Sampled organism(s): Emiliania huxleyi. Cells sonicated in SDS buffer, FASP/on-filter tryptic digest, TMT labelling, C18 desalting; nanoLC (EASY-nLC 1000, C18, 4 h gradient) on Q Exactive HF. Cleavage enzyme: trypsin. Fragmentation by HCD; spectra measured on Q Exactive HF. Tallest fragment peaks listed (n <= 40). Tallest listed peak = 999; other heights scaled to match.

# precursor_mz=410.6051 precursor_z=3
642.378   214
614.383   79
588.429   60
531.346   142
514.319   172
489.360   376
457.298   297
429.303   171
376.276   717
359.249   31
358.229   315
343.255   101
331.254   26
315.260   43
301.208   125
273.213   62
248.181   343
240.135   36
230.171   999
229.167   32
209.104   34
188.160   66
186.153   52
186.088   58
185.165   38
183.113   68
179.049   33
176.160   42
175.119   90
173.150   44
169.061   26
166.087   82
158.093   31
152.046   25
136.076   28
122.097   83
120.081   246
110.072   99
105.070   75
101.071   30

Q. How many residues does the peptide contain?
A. 8 amino acid residues.

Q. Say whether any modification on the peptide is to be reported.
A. Yes, it has a TMT 6/10/11-plex tag on the N-terminus and a TMT 6/10/11-plex tag on K8.

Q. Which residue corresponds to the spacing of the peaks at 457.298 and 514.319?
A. The two peaks differ by 57.021; this matches glycine (G), residue mass 57.021.

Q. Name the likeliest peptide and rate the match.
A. (tmt)-AGVGQVIK(tmt)
Match confidence: 0.99

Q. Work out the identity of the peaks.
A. whole tag at 230.171 | y(1) at 376.276 | y(2) at 489.360 | b(2) at 358.229 | b(3) at 457.298 | b(5) at 642.378 | b(4) at 514.319 | a(3) at 429.303 | b(1) at 301.208 | a(5) at 614.383 | a(1) at 273.213 | y(3) at 588.429 | int GQ at 186.088 | int GQ-CO at 158.093 | y(1)-NH3 at 359.249 | imm Q at 101.071

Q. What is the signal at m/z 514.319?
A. m/z 514.319 is b(4): the first 4 residues (AGVG), charge 1+.

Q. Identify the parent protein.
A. peptidylprolyl isomerase (EMIHUDRAFT_445648, R1BY65), residues 60 to 67.